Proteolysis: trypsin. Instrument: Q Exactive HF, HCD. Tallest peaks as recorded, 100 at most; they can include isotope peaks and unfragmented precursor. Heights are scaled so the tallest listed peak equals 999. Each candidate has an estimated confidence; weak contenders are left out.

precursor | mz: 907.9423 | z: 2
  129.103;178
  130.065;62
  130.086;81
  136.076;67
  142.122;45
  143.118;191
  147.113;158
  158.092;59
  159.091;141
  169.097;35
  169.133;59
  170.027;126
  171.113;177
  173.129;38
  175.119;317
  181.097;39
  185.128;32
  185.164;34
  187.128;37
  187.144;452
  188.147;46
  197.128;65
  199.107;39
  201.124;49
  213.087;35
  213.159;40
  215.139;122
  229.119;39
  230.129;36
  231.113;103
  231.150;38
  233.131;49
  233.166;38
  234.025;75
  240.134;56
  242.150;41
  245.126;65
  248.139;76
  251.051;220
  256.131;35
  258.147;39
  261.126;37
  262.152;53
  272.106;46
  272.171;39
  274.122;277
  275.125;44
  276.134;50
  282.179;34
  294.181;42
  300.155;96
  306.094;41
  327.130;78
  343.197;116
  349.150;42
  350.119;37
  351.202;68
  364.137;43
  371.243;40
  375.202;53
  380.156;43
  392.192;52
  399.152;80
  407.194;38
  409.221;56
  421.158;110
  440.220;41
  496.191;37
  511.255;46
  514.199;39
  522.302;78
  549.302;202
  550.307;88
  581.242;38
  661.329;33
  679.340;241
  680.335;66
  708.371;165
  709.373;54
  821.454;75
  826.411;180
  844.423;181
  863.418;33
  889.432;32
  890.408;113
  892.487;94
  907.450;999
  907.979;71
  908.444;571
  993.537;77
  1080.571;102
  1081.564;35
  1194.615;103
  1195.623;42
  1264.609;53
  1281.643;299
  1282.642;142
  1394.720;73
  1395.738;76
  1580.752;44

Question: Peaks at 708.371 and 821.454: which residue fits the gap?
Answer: It works out to 113.083, which fits leucine or isoleucine (L/I) (residue mass 113.084).

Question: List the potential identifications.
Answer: AVCM[Oxidation]ISNSTAIGEIFSR
P(correct): 99%

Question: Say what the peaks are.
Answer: a2 at 143.118, y1-NH3 at 158.092, b2 at 171.113, y1 at 175.119, AIG internal at 242.150, y2-NH3 at 245.126, y2 at 262.152, b3 at 274.122, b3 isotope at 275.125, IGE internal at 300.155, TAIG internal at 343.197, VCM[Oxidation] internal at 350.119, CM[Oxidation]I internal at 364.137, y3-NH3 at 392.192, y3 at 409.221, b4 at 421.158, y4 at 522.302, y6 at 708.371, y6 isotope at 709.373, y7 at 821.454, y16-H2O++ at 863.418, y8 at 892.487, y9 at 993.537, y10 at 1080.571, y11 at 1194.615, y11 isotope at 1195.623, y12-NH3 at 1264.609, y12 at 1281.643, y12 isotope at 1282.642, y13 at 1394.720